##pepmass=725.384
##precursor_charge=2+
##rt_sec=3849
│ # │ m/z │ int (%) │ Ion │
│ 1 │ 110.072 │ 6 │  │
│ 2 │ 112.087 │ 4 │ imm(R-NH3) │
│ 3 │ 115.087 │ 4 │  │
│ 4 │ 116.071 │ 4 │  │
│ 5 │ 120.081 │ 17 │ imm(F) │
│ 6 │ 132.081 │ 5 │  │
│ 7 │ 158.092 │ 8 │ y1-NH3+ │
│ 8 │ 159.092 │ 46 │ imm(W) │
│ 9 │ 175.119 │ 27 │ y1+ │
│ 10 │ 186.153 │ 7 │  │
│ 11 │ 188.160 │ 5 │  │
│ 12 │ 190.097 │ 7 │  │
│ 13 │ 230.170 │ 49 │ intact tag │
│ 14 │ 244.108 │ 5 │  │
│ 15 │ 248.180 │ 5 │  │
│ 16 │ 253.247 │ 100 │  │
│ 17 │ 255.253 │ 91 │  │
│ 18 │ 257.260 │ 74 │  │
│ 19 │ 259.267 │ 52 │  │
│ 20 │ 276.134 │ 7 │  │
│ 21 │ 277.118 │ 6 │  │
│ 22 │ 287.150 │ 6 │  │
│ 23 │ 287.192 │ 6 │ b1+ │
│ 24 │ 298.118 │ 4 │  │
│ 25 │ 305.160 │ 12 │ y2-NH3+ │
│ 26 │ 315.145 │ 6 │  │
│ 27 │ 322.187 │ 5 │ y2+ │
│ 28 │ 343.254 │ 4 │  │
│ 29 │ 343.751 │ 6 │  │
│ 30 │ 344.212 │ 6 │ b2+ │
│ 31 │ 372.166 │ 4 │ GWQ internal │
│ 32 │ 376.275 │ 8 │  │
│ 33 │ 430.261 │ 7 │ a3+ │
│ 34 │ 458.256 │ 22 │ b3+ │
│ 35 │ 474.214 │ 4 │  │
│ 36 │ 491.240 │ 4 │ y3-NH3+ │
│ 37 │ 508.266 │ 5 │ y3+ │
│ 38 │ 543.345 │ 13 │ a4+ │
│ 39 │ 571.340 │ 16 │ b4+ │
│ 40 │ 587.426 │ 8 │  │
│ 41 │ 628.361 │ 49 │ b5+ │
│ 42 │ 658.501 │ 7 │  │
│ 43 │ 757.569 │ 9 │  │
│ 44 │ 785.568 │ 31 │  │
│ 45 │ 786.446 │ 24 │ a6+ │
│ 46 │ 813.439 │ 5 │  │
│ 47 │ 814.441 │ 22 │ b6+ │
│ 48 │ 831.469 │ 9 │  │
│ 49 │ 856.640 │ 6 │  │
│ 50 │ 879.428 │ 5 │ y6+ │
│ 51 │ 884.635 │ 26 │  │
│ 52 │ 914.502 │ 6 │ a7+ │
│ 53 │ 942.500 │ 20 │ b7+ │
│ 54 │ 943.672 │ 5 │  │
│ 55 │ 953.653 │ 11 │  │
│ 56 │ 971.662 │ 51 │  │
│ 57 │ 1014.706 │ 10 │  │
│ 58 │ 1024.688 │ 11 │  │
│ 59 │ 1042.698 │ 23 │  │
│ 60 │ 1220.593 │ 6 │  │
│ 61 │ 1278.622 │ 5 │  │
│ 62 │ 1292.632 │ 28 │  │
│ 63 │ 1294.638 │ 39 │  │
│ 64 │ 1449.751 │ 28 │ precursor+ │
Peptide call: [+229.1629]-GGNLGWQWFR
Probability correct: 0.99
Lower-ranked matches: none in contention
Theoretical neutral mass: 1448.7516 Da
Share of listed intensity explained: 36%
Backbone bonds with an ion: 9 of 9
Precursor neutral mass: 1448.753 Da

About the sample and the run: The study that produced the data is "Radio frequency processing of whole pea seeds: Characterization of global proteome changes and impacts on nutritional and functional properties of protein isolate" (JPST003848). In terms of species, the sample is from Lathyrus oleraceus subsp. oleraceus. Sample conditions: material: seed protein isolate. Digest: trypsin. Analysis was carried out on Q Exactive.